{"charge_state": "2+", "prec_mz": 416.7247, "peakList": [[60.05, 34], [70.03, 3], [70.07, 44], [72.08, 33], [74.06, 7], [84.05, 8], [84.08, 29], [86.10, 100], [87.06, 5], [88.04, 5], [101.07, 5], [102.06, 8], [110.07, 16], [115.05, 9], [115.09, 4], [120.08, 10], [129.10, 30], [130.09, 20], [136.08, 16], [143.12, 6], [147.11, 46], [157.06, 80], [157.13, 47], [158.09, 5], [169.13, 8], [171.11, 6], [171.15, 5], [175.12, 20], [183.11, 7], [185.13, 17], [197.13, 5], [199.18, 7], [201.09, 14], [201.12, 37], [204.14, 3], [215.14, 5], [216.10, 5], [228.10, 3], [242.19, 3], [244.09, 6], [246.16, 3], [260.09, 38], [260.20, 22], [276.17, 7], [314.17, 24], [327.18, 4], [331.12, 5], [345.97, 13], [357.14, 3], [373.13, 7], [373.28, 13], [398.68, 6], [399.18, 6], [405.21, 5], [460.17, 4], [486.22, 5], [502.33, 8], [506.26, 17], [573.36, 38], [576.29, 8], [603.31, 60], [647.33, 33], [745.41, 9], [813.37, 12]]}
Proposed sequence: SD[Carbamidomethyl]AELLK - 0.90
Modifications: carbamidomethylation on D2
Formula: C35H61N9O14
Theoretical neutral mass: 831.4338 Da
Error: +1.3 ppm
Bonds covered: 6 of 6
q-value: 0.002
From protein: Biotin carboxylase (SMACR_09567, A0A8S8ZG96)
Position in protein: 889-895
Taxon: Sordaria macrospora
Order not fixed by the main ion series: none
Ion assignments:
- a1, 60.05
- immonium E-H2O, 84.05
- immonium K-NH3, 84.08
- immonium L/I, 86.10
- immonium E, 102.06
- y1-H2O, 129.10
- y1-NH3, 130.09
- y1, 147.11
- y2-H2O, 242.19
- b2, 260.09
- y2, 260.20
- internal AEL, 314.17
- b3, 331.12
- internal D[Carbamidomethyl]AE, 373.13
- y3, 373.28
- b4, 460.17
- internal D[Carbamidomethyl]AEL, 486.22
- y4, 502.33
- y5, 573.36
- y6, 745.41

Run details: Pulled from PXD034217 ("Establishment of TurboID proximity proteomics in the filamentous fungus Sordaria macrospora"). The biological material was derived from Sordaria macrospora. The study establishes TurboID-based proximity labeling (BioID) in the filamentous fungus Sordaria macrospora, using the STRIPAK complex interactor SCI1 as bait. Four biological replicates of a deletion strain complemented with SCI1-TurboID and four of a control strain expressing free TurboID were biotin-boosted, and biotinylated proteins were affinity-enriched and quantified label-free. Sample conditions: material: mycelium; medium: Sordaria Westergaard's medium with 50 nM biotin and 40 mg/L arginine; time: 4 days growth; treatment: biotin boost 10 µM, 30 min; extract: biotin affinity purification (Strep-Tactin). Peptides were generated by digestion with trypsin. Measurements were performed with Q Exactive HF as the instrument. The software merged each recognised isotope cluster into one peak at charge 1.